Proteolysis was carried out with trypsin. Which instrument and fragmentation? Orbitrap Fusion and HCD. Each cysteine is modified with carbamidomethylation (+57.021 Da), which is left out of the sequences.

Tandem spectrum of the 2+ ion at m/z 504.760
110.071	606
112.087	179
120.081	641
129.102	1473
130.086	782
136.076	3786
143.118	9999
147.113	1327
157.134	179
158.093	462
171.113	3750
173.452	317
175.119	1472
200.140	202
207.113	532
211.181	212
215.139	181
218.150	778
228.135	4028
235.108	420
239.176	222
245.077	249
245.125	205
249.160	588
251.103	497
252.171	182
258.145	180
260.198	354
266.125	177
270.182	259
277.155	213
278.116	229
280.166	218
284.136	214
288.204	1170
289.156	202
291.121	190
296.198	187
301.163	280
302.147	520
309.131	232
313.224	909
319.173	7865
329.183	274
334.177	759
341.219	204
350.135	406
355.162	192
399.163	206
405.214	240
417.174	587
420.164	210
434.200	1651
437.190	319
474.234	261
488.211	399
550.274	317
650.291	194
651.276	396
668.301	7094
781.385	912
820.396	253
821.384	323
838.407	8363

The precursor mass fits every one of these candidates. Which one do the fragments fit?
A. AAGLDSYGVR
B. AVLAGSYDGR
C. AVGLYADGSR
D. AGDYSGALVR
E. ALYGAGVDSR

The answer is AVGLYADGSR, option C. b and y ions with a match: 2 for A, 3 for B, 9 for C, 1 for D and 2 for E.

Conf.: 0.99
Peak identities: immonium R-NH3 at 112.087; immonium Y at 136.076; a2 at 143.118; y1-NH3 at 158.093; b2 at 171.113; y1 at 175.119; a3 at 200.140; YA-CO internal at 207.113; b3 at 228.135; YA internal at 235.108; y2-NH3 at 245.125; LY-CO internal at 249.160; VGL internal at 270.182; LY internal at 277.155; y3-H2O at 301.163; y3-NH3 at 302.147; a4 at 313.224; y3 at 319.173; GLY internal at 334.177; b4 at 341.219; YAD internal at 350.135; GLYA internal at 405.214; y4-NH3 at 417.174; y4 at 434.200; y5-NH3 at 488.211; y6-H2O at 650.291; y6-NH3 at 651.276; y6 at 668.301; y7 at 781.385; y8-H2O at 820.396; y8-NH3 at 821.384; y8 at 838.407